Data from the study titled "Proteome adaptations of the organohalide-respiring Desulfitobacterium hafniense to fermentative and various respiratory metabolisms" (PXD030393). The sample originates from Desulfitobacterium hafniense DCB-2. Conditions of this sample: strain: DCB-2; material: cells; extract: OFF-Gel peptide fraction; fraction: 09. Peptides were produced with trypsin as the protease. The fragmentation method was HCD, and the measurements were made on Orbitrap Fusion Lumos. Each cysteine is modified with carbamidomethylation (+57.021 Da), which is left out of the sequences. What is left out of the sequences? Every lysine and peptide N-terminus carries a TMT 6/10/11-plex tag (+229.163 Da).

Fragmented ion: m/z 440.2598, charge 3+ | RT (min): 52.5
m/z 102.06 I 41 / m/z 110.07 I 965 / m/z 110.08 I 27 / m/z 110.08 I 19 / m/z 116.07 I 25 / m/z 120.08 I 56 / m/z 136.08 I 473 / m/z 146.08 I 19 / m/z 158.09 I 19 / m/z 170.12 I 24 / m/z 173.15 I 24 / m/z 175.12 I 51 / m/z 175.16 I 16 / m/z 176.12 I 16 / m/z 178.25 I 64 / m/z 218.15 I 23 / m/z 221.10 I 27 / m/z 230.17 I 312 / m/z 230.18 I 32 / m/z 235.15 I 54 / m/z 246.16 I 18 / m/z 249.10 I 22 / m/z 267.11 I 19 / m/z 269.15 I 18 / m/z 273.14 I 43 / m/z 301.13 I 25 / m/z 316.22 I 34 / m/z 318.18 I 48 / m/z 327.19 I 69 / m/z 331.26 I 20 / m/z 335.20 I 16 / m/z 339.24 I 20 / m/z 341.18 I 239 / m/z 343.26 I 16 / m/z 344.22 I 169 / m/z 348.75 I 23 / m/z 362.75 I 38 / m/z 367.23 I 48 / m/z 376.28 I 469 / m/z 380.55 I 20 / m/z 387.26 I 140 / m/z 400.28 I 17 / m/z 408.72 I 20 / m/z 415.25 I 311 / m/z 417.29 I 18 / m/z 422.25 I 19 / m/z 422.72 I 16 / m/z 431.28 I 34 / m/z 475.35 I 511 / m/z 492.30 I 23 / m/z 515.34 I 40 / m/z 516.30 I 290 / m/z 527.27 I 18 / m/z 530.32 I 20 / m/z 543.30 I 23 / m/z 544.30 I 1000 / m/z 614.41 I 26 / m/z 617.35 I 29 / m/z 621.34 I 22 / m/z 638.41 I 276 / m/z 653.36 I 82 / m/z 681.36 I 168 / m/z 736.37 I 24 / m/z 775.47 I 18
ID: NAQ(+0.98)HYVK 99%
Theoretical neutral mass: 1317.7447 Da | Intensity explained: 82% | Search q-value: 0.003 | Protein: Periplasmic solute binding protein (Dhaf_2998, B8FYU8) | Residues: 167-173 | Observed mass: 1317.758 Da | Order not shown by the fragments: none
Fragment assignments: 110.07 is H immonium, 136.08 is Y immonium, 230.17 is tag ion, 267.11 is internal Q(+0.98)H, 273.14 is internal HY-CO, 301.13 is internal HY, 316.22 is a_1, 341.18 is b_4(2+), 344.22 is b_1, 376.28 is y_1, 387.26 is a_2, 415.25 is b_2, 422.72 is b_5(2+), 475.35 is y_2, 516.30 is a_3, 527.27 is b_3-NH3, 544.30 is b_3, 638.41 is y_3, 653.36 is a_4, 681.36 is b_4, 775.47 is y_4